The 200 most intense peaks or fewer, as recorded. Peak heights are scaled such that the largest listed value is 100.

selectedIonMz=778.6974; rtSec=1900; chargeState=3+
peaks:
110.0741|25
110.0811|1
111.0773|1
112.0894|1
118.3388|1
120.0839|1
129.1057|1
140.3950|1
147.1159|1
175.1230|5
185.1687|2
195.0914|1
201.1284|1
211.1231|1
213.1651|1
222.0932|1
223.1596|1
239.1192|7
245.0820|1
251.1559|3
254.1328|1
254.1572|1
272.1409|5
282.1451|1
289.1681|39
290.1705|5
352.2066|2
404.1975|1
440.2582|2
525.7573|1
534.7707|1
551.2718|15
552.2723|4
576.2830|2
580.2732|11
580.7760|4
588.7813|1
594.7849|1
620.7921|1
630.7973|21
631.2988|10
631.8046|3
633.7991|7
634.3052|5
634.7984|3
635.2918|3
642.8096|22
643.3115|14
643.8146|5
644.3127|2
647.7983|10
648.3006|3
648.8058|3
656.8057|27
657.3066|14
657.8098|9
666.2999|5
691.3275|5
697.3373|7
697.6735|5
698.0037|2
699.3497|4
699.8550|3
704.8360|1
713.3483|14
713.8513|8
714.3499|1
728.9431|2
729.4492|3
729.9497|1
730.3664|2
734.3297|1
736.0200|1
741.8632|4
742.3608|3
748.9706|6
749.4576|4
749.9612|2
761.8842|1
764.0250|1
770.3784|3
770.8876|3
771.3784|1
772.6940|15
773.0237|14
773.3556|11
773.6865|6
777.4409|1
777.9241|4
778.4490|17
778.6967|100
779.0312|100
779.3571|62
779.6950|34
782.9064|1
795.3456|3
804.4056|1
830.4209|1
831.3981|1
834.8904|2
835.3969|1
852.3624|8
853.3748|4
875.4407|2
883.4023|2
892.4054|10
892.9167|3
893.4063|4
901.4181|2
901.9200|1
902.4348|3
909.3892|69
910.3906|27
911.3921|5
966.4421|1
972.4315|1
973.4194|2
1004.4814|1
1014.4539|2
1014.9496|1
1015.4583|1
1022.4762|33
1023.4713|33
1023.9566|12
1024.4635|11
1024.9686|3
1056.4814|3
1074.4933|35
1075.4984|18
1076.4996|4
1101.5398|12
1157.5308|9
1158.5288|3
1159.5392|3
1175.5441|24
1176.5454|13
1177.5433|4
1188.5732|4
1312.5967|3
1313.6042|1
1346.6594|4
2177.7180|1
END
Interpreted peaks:
110.0741: imm H
111.0773: imm H M+1
761.8842: b15-NH3++
770.3784: b15++
772.6940: precursor-H2O+++
773.0237: precursor-H2O+++ M+1
773.3556: precursor-H2O+++ M+2
773.6865: precursor-H2O+++ M+3
852.3624: y7
1014.4539: b19-H2O++
1014.9496: b19-H2O++ M+1
1015.4583: b19-H2O++ M+2
1023.4713: b19++
Shortlist: {"(ac)-IFEVKATAGDTHLGGEDFDNR": "60%"}
Measured neutral mass: 2333.070 Da

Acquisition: The sample was obtained from Homo sapiens. Fragmented by HCD.